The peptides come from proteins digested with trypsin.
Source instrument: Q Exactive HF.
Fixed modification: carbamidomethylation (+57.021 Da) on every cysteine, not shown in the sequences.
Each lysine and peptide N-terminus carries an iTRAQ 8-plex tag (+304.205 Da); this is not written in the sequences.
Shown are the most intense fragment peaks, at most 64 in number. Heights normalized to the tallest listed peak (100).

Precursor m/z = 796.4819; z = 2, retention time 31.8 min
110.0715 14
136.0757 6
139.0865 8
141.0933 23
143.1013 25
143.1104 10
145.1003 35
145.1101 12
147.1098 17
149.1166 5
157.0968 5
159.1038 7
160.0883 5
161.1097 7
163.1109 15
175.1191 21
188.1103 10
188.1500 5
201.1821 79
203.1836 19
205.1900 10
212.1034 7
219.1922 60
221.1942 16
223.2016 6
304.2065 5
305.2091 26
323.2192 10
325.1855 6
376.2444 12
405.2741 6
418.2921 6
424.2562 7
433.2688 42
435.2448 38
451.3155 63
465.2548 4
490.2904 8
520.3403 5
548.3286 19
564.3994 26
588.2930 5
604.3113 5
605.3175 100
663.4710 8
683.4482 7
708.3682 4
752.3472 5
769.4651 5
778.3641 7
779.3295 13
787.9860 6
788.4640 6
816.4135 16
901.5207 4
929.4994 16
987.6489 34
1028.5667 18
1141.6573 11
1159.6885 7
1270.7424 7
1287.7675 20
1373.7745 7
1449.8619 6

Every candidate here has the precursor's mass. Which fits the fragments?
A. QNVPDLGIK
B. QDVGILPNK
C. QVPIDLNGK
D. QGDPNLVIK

D fits best.

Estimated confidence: high
Ions assigned: 451.3155 y_1, 564.3994 y_2, 663.4710 y_3, 987.6489 y_6, 1159.6885 y_8, 433.2688 b_1, 490.2904 b_2, 605.3175 b_3, 816.4135 b_5, 929.4994 b_6, 1028.5667 b_7, 1141.6573 b_8, 588.2930 b_3-NH3, 405.2741 a_1, 325.1855 int PNL, 424.2562 int PNLV, 305.2091 intact tag